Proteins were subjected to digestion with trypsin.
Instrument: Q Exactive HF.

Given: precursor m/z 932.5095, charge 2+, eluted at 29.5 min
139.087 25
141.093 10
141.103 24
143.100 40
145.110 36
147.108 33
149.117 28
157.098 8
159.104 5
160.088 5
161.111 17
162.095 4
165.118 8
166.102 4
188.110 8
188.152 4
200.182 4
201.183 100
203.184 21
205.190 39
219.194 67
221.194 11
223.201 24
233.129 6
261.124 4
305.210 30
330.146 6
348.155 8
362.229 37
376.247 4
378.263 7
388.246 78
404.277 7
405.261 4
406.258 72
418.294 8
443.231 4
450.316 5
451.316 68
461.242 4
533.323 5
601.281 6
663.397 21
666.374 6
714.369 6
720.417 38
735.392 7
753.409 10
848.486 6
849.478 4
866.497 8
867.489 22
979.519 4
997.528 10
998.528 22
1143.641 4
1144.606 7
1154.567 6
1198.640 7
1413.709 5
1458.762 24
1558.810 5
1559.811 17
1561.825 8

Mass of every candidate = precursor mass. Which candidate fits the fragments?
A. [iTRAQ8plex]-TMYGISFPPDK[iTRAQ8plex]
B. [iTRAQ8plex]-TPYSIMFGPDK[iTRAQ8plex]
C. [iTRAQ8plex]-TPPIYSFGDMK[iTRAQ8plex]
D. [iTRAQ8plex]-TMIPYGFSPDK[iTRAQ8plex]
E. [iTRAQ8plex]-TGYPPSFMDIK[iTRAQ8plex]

B, namely [iTRAQ8plex]-TPYSIMFGPDK[iTRAQ8plex]. A count of matched b and y ions gives 5 for A, 14 for B, 4 for C, 5 for D and 4 for E.

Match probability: 99%
Assignments: 305.21 = whole tag; 330.15 = int. PYS-18; 348.16 = int. PYS; 378.26 = a1; 406.26 = b1; 451.32 = y1; 461.24 = int. PYSI; 663.40 = y3; 666.37 = b3; 720.42 = y4; 735.39 = b4-18; 753.41 = b4; 848.49 = b5-18; 849.48 = y5-18; 866.50 = b5; 867.49 = y5; 979.52 = b6-18; 997.53 = b6; 998.53 = y6; 1144.61 = b7; 1198.64 = y8; 1413.71 = b10; 1458.76 = y10